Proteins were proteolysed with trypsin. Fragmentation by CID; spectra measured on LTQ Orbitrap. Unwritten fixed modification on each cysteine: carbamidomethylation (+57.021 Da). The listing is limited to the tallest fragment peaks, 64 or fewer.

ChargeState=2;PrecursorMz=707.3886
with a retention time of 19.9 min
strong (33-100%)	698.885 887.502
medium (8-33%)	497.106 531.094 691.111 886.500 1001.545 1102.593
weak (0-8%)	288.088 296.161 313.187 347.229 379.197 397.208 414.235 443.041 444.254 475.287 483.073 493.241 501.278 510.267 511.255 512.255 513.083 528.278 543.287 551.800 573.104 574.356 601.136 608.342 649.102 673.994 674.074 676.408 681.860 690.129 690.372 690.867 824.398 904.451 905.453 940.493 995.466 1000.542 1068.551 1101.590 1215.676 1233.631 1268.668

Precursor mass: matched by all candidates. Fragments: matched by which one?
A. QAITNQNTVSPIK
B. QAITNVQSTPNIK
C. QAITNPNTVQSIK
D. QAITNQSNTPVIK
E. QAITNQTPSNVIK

C; QAITNPNTVQSIK. Count of matched b and y ions: 6 for A, 6 for B, 9 for C, 6 for D and 6 for E.

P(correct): 99%
Fragment matches:
- 296.161: b3-NH3
- 313.187: b3
- 347.229: y3
- 397.208: b4-NH3
- 414.235: b4
- 475.287: y4
- 510.267: b5-H2O
- 511.255: b5-NH3
- 528.278: b5
- 574.356: y5
- 886.500: y8
- 1000.542: y9
- 1101.590: y10